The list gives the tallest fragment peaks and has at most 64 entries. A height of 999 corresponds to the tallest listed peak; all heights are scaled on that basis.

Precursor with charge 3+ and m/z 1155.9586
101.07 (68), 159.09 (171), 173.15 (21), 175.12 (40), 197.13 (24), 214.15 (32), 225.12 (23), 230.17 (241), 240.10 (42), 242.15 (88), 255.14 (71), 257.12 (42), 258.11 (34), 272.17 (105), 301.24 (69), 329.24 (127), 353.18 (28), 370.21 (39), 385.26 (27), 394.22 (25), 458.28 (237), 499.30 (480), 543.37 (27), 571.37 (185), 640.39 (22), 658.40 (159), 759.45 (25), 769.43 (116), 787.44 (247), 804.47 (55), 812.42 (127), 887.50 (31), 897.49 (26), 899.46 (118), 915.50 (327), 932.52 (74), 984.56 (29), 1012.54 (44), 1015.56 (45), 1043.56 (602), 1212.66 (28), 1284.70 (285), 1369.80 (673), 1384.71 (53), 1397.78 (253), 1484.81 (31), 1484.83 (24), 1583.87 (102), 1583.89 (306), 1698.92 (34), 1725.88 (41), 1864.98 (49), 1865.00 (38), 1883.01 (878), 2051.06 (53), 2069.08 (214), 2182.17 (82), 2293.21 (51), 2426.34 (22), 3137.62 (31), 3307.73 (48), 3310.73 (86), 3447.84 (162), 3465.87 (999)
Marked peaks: 175.12 [y1+ +R], 272.17 [y2+ +P], 385.26 [y3+ +L], 499.30 [y4+ +N], 812.42 [y7+ +PTD], 899.46 [y8+ +S], 1012.54 [y9+ +L], 1369.80 [y10+ +K[+229.1629]], 1484.83 [y11+ +D], 1583.89 [y12+ +V], 1698.92 [y13+ +D], 2069.08 [y16+ +WPS], 2182.17 [y17+ +L], 3137.62 [y25+], 329.24 [b1+ +[+229.1629]-V], 458.28 [b2+ +E], 571.37 [b3+ +L], 658.40 [b4+ +S], 787.44 [b5+ +E], 915.50 [b6+ +Q], 1043.56 [b7+ +Q], 1284.70 [b9+ +LQ], 1397.78 [b10+ +L], 1583.87 [b11+ +W], 255.14 [y2-NH3+], 1865.00 [y15-H2O+], 2051.06 [y16-H2O+], 2293.21 [y18-NH3+], 640.39 [b4-H2O+], 769.43 [b5-H2O+], 897.49 [b6-H2O+], 301.24 [a1+], 543.37 [a3+], 759.45 [a5+], 887.50 [a6+], 1015.56 [a7+], 3465.87 [prec+], 214.15 [QL-CO internal], 240.10 [EQ-H2O internal], 242.15 [QL internal], 257.12 [QQ internal], 258.11 [EQ internal], 370.21 [QQL internal], 101.07 [imm(Q)], 159.09 [imm(W)], 230.17 [whole tag]
Proposed peptide: [+229.1629]-VELSEQQLQLWPSDVDK[+229.1629]LSPTDNLPR
Posterior probability: 99%
Other candidates: none close
Modifications: a TMT 6/10/11-plex tag on the N-terminus and a TMT 6/10/11-plex tag on K17 | Formula: C148[13C]8H251N37[15N]2O49 | Backbone bonds with an ion: 21 of 25 | Protein's organism: Homo sapiens | Order not fixed by the main ion series: L8-Q9, P12-S13, P20-D22

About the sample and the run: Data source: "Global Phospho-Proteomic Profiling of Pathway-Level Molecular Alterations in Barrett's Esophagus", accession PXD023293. The sample was obtained from Homo sapiens. Sample conditions: material: esophageal biopsy; multiplexed: Barrett's esophagus, paired adjacent normal and non-Barrett's control biopsies. The sample was digested using trypsin. Analysis was carried out on Q Exactive HF-X. Peaks come from MaxQuant's processed lists, in which most multiply charged fragments are given as 1+.